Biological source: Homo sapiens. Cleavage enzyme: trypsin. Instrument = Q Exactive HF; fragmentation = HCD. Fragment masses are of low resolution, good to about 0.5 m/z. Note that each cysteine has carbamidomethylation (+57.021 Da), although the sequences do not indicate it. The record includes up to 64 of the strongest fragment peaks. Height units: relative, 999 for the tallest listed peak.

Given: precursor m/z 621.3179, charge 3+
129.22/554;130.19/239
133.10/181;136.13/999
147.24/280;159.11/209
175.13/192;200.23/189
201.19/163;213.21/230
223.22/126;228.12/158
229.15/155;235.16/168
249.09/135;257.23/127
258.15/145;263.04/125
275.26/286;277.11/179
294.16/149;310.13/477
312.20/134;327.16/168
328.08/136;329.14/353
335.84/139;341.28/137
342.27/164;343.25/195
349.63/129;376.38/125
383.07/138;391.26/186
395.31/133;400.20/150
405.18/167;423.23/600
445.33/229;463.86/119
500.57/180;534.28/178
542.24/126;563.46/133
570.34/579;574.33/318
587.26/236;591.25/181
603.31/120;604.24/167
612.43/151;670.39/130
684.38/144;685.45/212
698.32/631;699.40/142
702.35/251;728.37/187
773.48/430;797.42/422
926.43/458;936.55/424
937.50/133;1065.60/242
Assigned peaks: 147.24 y1 | 275.26 y2 | 445.33 y4 | 223.22 y4^2 | 574.33 y5 | 702.35 y6 | 773.48 y7 | 936.55 y8 | 1065.60 y9 | 310.13 b3 | 423.23 b4 | 570.34 b5 | 698.32 b6 | 797.42 b7 | 926.43 b8 | 463.86 b8^2 | 129.22 y1-H2O | 257.23 y2-H2O | 684.38 y6-H2O | 685.45 y6-NH3 | 405.18 b4-H2O | 670.39 a6 | 136.13 imm. Y | 699.40 b6 iso1 | 937.50 y8 iso1
Putative IDs: {"DGHLFQVEYAQEAVKK": "99%"}
Chemical formula: C84H128N22O26
Cleavages seen: 12 of 15
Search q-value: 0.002
Precursor neutral mass: 1860.932 Da
Cleavage: one end was not made by the enzyme
Order not shown by the fragments: D1-H3, A13-V14